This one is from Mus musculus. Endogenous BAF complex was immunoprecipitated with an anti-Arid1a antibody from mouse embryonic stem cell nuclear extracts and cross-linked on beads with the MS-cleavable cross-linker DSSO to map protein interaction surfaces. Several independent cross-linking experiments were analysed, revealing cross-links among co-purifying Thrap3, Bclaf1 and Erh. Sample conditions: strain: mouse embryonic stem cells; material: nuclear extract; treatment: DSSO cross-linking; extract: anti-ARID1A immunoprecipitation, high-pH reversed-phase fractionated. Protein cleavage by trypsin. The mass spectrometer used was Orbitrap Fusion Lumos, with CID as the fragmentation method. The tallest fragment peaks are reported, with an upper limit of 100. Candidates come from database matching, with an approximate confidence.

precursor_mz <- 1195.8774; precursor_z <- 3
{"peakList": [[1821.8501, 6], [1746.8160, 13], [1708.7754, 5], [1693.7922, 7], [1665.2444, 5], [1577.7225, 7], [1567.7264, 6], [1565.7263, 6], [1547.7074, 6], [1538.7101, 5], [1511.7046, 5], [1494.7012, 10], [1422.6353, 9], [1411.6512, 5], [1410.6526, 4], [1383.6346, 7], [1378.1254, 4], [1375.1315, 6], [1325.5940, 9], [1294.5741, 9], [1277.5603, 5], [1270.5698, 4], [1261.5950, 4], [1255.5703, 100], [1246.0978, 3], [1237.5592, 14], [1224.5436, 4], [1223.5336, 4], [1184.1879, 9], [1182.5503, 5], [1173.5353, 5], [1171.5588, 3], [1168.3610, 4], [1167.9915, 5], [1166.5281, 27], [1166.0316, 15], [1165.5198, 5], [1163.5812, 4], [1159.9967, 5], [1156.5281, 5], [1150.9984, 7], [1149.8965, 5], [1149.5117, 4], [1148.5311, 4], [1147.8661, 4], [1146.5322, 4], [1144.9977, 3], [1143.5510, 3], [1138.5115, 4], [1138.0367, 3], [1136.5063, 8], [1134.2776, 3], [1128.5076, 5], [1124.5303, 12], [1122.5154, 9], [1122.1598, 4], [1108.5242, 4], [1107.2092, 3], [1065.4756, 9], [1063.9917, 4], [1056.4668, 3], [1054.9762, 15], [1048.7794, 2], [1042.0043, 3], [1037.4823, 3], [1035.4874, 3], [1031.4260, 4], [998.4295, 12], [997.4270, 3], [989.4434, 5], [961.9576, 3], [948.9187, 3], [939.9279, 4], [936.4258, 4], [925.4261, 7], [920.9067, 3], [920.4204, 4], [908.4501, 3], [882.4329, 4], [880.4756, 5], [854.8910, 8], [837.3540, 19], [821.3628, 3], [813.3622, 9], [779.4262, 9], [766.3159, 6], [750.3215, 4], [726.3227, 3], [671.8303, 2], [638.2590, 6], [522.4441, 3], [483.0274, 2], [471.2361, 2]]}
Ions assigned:
| m/z | ion |
|---|---|
| 638.2590 | y(5) |
| 766.3159 | y(6) |
| 837.3540 | y(7) |
| 936.4258 | y(8) |
| 1065.4756 | y(9) |
| 1136.5063 | y(10) |
| 1223.5336 | y(11) |
| 1294.5741 | y(12) |
| 1422.6353 | y(13) |
| 1746.8160 | y(17) |
| 882.4329 | b(10) |
| 1124.5303 | b(12) |
| 1255.5703 | b(13) |
| 1577.7225 | b(16) |
| 1708.7754 | b(17) |
| 1277.5603 | y(12)-NH3 |
| 1237.5592 | b(13)-H2O |
| 1224.5436 | y(11) isotope |
Top hit: VSAPPGSSAQQNMPPQMMGGPIQASAEVAQQGTM[+15.9949]W
Assignment confidence: 0.80
Close rivals: VSAPPGSSAQQNMPPQMMGGPIQASAEVAQQGTMW[+15.9949], 0.05
These differ only in where the modification sits.
Source protein: AT-rich interactive domain-containing protein 1A (Arid1a, A2BH40)
Organism: Mus musculus
Neutral mass: 3584.610 Da